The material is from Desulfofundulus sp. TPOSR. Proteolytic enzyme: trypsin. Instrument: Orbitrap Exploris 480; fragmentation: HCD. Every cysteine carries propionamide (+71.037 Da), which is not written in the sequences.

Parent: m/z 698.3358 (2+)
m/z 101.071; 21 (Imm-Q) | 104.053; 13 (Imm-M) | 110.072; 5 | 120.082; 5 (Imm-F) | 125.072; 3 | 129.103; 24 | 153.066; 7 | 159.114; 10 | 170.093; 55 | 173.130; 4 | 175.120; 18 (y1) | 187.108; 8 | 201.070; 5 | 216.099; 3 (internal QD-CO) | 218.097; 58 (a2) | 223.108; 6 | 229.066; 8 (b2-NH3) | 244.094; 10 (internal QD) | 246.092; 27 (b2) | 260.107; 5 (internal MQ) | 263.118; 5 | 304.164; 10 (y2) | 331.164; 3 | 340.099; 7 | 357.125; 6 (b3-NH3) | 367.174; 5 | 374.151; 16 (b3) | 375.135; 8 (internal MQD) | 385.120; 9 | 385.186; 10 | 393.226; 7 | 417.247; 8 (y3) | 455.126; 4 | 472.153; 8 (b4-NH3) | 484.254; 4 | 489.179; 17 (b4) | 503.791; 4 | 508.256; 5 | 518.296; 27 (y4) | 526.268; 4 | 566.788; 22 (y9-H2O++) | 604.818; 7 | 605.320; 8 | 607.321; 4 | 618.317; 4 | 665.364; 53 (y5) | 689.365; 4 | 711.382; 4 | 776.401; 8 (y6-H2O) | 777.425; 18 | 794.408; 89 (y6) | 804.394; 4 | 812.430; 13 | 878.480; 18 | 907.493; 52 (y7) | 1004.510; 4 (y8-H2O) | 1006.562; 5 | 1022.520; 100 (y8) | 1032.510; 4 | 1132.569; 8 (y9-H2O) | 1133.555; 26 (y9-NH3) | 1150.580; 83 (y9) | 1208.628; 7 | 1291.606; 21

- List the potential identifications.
  NMQDIEFTIER
Assignment confidence: secure
Other candidates: none close

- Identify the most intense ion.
  That peak, m/z 1022.520, is y8: the last 8 residues (DIEFTIER), charge 1+.

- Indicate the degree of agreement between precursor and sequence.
  The error is +5.0 ppm relative to the theoretical m/z of 698.3323.

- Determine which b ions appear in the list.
  b2, b3 and b4.

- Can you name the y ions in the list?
  y1, y2, y3, y4, y5, y6, y7, y8 and y9.